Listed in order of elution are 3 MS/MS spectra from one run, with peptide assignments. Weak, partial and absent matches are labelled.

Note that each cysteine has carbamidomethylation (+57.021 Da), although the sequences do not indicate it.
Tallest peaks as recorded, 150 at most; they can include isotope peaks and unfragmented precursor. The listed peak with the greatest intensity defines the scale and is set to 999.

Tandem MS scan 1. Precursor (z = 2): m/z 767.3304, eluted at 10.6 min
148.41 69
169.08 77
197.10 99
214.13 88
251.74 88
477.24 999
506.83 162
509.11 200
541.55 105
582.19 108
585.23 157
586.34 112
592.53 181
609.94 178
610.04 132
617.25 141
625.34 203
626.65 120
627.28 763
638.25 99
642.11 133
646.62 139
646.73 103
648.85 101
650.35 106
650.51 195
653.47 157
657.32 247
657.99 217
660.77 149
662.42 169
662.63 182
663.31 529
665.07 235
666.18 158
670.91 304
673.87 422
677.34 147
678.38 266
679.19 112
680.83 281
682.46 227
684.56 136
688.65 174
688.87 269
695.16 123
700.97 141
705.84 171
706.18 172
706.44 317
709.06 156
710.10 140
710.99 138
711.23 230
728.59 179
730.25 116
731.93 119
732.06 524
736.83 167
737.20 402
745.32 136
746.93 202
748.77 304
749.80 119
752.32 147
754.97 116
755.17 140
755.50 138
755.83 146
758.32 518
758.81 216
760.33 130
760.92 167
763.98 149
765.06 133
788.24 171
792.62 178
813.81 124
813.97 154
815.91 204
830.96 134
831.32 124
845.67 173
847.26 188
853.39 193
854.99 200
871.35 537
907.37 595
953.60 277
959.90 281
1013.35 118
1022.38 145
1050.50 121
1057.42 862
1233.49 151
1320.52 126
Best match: GRSPNDEDAN(deam)GTGSR, 0.75
Peaks accounted for: 197.10 -> b2-17, 214.13 -> b2, 477.24 -> y5, 617.25 -> y12^2+, 627.28 -> b6, 660.77 -> y13^2+, 663.31 -> y7, 758.32 -> prec-18^2+, 760.33 -> y8-18, 871.35 -> b8, 907.37 -> y9, 1057.42 -> b10, 1233.49 -> y12, 1320.52 -> y13

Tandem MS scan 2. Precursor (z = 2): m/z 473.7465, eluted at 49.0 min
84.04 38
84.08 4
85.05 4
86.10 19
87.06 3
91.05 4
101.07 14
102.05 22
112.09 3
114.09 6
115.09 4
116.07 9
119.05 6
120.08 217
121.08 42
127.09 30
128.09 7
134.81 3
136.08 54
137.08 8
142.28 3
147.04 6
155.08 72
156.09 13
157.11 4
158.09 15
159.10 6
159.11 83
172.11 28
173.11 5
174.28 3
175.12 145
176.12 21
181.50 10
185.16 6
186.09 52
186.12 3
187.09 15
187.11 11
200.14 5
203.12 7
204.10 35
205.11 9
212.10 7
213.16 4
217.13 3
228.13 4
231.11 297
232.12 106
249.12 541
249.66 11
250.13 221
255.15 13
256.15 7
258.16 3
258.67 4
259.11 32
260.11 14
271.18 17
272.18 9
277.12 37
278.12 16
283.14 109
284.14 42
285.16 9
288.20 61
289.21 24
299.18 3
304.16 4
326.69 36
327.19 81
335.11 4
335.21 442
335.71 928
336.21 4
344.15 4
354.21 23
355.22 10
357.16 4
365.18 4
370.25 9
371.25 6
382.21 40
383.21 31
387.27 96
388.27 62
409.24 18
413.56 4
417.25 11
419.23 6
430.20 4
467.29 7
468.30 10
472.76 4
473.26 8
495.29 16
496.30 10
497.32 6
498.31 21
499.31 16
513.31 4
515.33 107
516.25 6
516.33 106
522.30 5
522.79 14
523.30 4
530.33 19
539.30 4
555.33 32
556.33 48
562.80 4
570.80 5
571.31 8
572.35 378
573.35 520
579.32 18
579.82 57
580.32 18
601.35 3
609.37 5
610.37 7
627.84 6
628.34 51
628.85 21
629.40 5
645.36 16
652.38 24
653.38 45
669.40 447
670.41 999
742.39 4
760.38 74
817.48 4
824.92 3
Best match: SVDDLLQ(deam)R, 0.75
Peaks accounted for: 86.10 -> imm. L/I, 112.09 -> imm. R-17, 157.11 -> y1-18, 158.09 -> y1-17, 159.11 -> a2, 175.12 -> y1, 176.12 -> y1 isotope, 187.11 -> b2, 304.16 -> y2, 417.25 -> y3, 530.33 -> y4, 645.36 -> y5, 760.38 -> y6

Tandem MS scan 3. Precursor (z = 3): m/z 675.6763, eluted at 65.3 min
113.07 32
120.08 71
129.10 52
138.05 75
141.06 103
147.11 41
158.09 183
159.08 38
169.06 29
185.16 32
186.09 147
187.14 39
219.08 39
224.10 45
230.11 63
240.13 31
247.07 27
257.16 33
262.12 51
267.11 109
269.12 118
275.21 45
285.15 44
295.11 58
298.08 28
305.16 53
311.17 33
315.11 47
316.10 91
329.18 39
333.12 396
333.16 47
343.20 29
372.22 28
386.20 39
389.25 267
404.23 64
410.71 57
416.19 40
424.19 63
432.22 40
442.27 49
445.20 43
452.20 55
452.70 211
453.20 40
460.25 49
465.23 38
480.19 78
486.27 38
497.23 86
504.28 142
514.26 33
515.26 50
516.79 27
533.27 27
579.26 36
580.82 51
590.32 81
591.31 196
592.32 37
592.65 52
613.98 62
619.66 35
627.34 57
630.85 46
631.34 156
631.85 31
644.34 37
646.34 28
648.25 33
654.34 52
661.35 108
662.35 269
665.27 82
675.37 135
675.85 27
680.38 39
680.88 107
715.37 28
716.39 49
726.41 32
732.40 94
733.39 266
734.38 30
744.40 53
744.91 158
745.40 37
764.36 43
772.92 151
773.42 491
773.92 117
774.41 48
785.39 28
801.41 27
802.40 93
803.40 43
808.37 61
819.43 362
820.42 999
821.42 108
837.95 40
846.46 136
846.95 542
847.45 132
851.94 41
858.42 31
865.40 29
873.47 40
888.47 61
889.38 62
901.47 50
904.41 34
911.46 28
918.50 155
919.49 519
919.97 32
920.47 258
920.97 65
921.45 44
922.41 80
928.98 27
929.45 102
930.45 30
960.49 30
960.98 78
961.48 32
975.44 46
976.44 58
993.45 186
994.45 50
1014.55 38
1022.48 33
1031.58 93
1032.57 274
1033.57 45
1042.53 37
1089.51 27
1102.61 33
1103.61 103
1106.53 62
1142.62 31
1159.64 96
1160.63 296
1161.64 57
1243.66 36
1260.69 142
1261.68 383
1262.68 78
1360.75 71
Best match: NAM(ox)FGGAVTGALVSAASN(deam)NKK, 0.95
Peaks accounted for: 120.08 -> imm. F, 129.10 -> y1-18, 141.06 -> int TG-18, 147.11 -> y1, 158.09 -> a2, 159.08 -> int TG, 169.06 -> b2-17, 186.09 -> b2, 219.08 -> int AM(ox), 230.11 -> int TGA, 262.12 -> int FGG, 269.12 -> b3-64, 275.21 -> y2, 285.15 -> int GGAV, 295.11 -> int M(ox)F, 315.11 -> b3-18, 316.10 -> b3-17, 329.18 -> int GAVT, 333.12 -> b3, 333.16 -> int FGGA, 343.20 -> int TGAL, 372.22 -> y3-17, 389.25 -> y3, 410.71 -> y8^2+, 416.19 -> b4-64, 445.20 -> int SN(deam)NK, 452.20 -> a4, 460.25 -> y9^2+, 480.19 -> b4, 486.27 -> y4-18, 504.28 -> y4, 516.79 -> y10^2+, 580.82 -> y12^2+, 591.31 -> y5, 592.32 -> y5 isotope, 613.98 -> y19^3+, 631.34 -> y13^2+, 631.85 -> y13^2+ isotope, 644.34 -> y6-18, 648.25 -> b7-17, 654.34 -> prec-64^3+, 662.35 -> y6, 665.27 -> b7, 680.88 -> y14^2+, 715.37 -> y7-18, 716.39 -> y15^2+, 733.39 -> y7, 734.38 -> y7 isotope, 744.91 -> y16^2+, 773.42 -> y17^2+, 773.92 -> y17^2+ isotope, 802.40 -> y8-18, 803.40 -> y8-17, 820.42 -> y8, 821.42 -> y8 isotope, 837.95 -> y18-18^2+, 846.95 -> y18^2+, 847.45 -> y18^2+ isotope, 858.42 -> b10-64, 888.47 -> y19-64^2+, 901.47 -> y9-18, 911.46 -> y19-18^2+, 919.49 -> y9, 920.47 -> y19^2+, 920.97 -> y19^2+ isotope, 922.41 -> b10, 929.45 -> b11-64, 930.45 -> b11-64 isotope, 975.44 -> b11-18, 993.45 -> b11, 994.45 -> b11 isotope, 1014.55 -> y10-18, 1032.57 -> y10, 1033.57 -> y10 isotope, 1042.53 -> b12-64, 1089.51 -> b12-17, 1103.61 -> y11, 1106.53 -> b12, 1142.62 -> y12-18, 1160.63 -> y12, 1161.64 -> y12 isotope, 1243.66 -> y13-18, 1261.68 -> y13, 1262.68 -> y13 isotope, 1360.75 -> y14

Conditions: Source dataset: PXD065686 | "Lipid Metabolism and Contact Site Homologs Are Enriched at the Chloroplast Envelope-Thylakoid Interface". Origin (species): Lathyrus oleraceus. Recorded for this sample: material: chloroplast membrane fraction; extract: sucrose gradient membrane fraction, in-gel tryptic digest. The sample was digested using trypsin. Recorded on Orbitrap Eclipse.